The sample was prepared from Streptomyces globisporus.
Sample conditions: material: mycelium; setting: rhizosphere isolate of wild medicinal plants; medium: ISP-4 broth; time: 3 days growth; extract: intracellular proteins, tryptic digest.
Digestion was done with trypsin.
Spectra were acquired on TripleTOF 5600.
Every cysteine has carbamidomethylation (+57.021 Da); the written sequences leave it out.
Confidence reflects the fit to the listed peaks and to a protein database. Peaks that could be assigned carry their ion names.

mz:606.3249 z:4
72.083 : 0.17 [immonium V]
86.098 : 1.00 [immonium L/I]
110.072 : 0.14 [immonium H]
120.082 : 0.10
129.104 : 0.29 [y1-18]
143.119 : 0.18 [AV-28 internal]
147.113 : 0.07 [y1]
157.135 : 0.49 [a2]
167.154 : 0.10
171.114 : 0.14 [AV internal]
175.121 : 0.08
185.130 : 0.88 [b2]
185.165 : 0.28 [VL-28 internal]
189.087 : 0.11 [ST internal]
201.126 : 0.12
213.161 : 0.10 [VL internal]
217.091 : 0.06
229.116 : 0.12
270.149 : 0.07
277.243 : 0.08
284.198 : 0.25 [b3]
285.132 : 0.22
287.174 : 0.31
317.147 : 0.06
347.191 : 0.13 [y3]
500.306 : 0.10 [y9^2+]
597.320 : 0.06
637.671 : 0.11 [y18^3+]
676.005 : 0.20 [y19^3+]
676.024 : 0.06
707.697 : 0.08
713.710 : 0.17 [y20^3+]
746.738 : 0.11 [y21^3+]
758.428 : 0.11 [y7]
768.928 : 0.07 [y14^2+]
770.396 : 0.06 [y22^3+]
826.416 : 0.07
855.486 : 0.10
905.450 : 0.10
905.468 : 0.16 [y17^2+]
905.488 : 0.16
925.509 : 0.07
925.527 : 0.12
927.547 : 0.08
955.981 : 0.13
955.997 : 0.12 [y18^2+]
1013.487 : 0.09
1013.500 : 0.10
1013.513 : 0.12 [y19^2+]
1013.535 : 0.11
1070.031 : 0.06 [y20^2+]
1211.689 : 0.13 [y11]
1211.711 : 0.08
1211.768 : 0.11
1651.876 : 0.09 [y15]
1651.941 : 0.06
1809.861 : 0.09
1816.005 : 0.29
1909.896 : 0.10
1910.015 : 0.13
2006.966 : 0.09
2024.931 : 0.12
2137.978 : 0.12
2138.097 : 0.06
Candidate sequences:
1) IAVLDTGTDSTHPDLKGQILAEK - confident
Chemical formula: C105H176N28O37 | Calculated mass: 2421.2751 Da | Precursor mass error: -1.9 ppm | Explained intensity: 60% | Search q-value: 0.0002 | Neutral mass: 2421.270 Da | Residues whose order the peaks leave open: G7-T8, S10-H12, P13-D14, L15-K16, G17-L20, A21-E22